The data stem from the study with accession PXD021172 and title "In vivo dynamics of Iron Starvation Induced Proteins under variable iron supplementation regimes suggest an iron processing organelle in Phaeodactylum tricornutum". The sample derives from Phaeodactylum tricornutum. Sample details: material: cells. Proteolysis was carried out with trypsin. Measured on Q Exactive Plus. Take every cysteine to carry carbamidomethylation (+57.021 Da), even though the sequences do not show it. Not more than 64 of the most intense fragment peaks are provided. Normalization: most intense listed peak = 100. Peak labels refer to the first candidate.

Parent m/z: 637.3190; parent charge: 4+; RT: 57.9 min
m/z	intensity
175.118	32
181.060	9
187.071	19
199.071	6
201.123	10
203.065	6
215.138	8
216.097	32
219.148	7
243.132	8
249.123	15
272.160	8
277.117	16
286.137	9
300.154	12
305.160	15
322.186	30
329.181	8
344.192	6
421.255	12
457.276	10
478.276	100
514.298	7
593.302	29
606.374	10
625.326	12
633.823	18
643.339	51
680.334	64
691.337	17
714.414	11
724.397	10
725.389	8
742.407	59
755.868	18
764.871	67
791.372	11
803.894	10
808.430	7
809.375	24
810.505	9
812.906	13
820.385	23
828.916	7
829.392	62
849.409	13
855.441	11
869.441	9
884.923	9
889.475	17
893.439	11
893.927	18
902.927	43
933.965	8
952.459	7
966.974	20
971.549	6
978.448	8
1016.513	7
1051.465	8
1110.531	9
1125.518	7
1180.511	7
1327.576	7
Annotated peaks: 175.118 -> y(1) +R; 322.186 -> y(2) +F; 421.255 -> y(3) +V; 478.276 -> y(4) +G; 593.302 -> y(5) +D; 680.334 -> y(6) +S; 809.375 -> y(7) +E; 1110.531 -> y(10) +TSL; 633.823 -> y(11)^2 +R; 691.337 -> y(12)^2 +D; 764.871 -> y(13)^2 +F; 829.392 -> y(14)^2 +E; 902.927 -> y(15)^2 +F; 952.459 -> y(16)^2 +V; 344.192 -> b(3) +KSQ; 457.276 -> b(4) +L; 514.298 -> b(5) +G; 643.339 -> b(6) +E; 742.407 -> b(7) +V; 889.475 -> b(8) +F; 812.906 -> b(14)^2; 869.441 -> b(15)^2 +L; 933.965 -> b(16)^2 +E; 305.160 -> y(2)-NH3; 755.868 -> y(13)-H2O^2; 820.385 -> y(14)-H2O^2; 893.927 -> y(15)-H2O^2; 625.326 -> b(6)-H2O; 724.397 -> b(7)-H2O; 803.894 -> b(14)-H2O^2; 714.414 -> a(7); 187.071 -> internal GE; 201.123 -> internal SL; 203.065 -> internal SD; 215.138 -> internal LE-CO; 216.097 -> internal SQ; 243.132 -> internal LE; 249.123 -> internal FE-CO; 277.117 -> internal FE; 286.137 -> internal GEV; 300.154 -> internal LGE; 329.181 -> internal SQL
Candidate: KSQLGEVFEFDRTSLESDGVFR - high
Monoisotopic mass: 2545.2449 Da | Matched intensity: 83% | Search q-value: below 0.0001 | Protein: Photosystem II CP47 reaction center protein (psbB, A0A6B9XNA4) | Species: Phaeodactylum tricornutum | Observed mass: 2545.247 Da